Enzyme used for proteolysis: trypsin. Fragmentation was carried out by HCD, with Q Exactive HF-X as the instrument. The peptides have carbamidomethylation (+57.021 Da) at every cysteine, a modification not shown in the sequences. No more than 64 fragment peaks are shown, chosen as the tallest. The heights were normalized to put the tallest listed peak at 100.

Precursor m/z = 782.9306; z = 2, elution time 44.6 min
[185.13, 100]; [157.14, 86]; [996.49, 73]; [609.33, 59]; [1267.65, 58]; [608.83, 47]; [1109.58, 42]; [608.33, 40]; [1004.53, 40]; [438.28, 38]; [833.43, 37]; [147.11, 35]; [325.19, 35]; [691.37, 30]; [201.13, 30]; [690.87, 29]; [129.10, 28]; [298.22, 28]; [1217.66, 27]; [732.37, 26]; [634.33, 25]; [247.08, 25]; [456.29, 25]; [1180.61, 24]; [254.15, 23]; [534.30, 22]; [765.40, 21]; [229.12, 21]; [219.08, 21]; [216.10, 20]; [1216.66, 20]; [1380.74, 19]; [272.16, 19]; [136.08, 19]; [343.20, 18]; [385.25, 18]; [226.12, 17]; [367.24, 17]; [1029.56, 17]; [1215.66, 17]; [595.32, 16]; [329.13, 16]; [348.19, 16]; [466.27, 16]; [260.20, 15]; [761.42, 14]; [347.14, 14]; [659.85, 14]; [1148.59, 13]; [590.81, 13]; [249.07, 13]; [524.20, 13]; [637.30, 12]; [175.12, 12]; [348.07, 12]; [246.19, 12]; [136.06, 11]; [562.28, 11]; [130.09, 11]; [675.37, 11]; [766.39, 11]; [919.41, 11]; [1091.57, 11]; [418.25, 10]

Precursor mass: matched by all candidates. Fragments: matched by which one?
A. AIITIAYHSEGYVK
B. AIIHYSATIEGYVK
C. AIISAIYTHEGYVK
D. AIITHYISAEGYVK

Pick C, AIISAIYTHEGYVK. Matching the b and y ions to the spectrum gives 10 for A, 10 for B, 18 for C and 10 for D.

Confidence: confident
Fragment annotation: 185.13 is b2 | 157.14 is a2 | 996.49 is y8 | 1267.65 is y11 | 1109.58 is y9 | 438.28 is b5-H2O | 833.43 is y7 | 147.11 is y1 | 691.37 is y12²⁺ isotope | 201.13 is internal-IS | 690.87 is y12²⁺ | 129.10 is y1-H2O | 298.22 is b3 | 732.37 is y6 | 634.33 is y11²⁺ | 456.29 is b5 | 1180.61 is y10 | 254.15 is internal-ISA-H2O | 1380.74 is y12 | 272.16 is internal-ISA | 136.08 is immonium Y | 385.25 is b4 | 367.24 is b4-H2O | 595.32 is y5 | 466.27 is y4 | 590.81 is y10²⁺ | 246.19 is y2 | 130.09 is y1-NH3 | 1091.57 is y9-H2O